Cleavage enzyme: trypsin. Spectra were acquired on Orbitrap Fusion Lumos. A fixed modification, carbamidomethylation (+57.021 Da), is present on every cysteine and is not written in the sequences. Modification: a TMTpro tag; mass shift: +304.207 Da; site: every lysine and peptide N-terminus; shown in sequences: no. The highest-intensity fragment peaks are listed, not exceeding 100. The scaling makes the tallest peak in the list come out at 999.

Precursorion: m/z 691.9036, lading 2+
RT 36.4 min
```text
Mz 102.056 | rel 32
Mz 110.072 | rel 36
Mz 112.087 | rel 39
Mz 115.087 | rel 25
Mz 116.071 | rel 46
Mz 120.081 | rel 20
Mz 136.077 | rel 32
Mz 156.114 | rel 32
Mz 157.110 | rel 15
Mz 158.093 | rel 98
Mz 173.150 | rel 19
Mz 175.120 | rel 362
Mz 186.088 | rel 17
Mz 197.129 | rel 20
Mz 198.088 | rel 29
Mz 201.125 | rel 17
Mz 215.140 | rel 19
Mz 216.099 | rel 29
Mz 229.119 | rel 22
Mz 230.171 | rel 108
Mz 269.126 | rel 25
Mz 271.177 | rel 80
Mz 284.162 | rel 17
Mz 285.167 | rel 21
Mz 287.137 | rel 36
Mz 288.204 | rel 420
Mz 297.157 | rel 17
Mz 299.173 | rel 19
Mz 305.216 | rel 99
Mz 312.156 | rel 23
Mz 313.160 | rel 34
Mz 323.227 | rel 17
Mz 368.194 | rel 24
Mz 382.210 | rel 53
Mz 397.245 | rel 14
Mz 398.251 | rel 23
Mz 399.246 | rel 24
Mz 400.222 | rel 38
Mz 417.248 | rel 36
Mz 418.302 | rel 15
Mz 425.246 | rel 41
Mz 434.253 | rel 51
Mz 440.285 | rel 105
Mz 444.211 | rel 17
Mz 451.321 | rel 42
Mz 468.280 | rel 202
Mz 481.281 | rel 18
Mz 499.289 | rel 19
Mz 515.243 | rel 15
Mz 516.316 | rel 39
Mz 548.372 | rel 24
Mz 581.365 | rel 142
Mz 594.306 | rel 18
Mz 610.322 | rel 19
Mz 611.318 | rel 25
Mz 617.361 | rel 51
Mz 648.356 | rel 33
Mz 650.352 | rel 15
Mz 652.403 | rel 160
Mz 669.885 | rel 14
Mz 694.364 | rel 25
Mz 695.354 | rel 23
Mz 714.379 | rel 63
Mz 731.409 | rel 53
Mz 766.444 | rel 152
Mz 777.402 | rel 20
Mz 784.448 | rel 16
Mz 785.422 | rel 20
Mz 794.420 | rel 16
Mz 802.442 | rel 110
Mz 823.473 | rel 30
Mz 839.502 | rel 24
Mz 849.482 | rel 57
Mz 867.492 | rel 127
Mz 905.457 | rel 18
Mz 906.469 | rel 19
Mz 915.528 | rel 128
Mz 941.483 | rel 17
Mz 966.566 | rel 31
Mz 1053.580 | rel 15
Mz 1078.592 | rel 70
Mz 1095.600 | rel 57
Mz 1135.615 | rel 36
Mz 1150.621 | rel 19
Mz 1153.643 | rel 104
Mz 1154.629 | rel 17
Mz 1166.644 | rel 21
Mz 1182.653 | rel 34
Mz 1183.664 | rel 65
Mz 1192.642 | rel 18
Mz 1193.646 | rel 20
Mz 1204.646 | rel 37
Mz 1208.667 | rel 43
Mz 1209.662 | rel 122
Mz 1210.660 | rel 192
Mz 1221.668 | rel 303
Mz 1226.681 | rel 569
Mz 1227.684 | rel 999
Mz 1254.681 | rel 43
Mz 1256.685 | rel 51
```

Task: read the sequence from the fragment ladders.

With m/z 691.9036 and charge 2+, the precursor has a neutral mass of 1381.793 Da.

In the y series, reading runs from the C-terminus and begins at water plus a proton (19.018):
y1 175.120: +156.102 = R
y2 288.204: +113.084 = L/I
y3 417.248: +129.044 = E
y4 516.316: +99.068 = V
y5 617.361: +101.045 = T
y6 731.409: +114.048 = N
y7 802.442: +71.033 = A
y8 915.528: +113.086 = L/I
Intact peptide (MH+) less the final y ion: 467.27 = Y with the terminal +304.21

In the b series, reading runs from the N-terminus and begins at a proton (1.007):
b1 468.280: +467.273 = Y with the terminal +304.21
b2 581.365: +113.085 = L/I
b3 652.403: +71.038 = A
b4 766.444: +114.041 = N
b5 867.492: +101.048 = T
b6 966.566: +99.074 = V
b7 1095.600: +129.034 = E
Beyond the last b ion, up to the whole peptide (MH+, less water): 269.19 = a gap that fits L/I + R (order open)

Matched peptide: YIANTVELR. Calculated mass: 1381.789 Da. Telling L from I takes more than these masses.

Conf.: firm, 99%
Fragment matches:
mz,ion
175.120,y1+
288.204,y2+
417.248,y3+
516.316,y4+
617.361,y5+
731.409,y6+
802.442,y7+
915.528,y8+
468.280,b1+
581.365,b2+
652.403,b3+
766.444,b4+
867.492,b5+
966.566,b6+
1095.600,b7+
157.110,y1-H2O+
158.093,y1-NH3+
271.177,y2-NH3+
400.222,y3-NH3+
499.289,y4-NH3+
714.379,y6-NH3+
785.422,y7-NH3+
849.482,b5-H2O+
440.285,a1+
839.502,a5+
269.126,ANT-H2O internal
287.137,ANT internal
299.173,IAN internal
444.211,NTVE internal
102.056,immonium E
112.087,immonium R-NH3
136.077,immonium Y
305.216,tag ion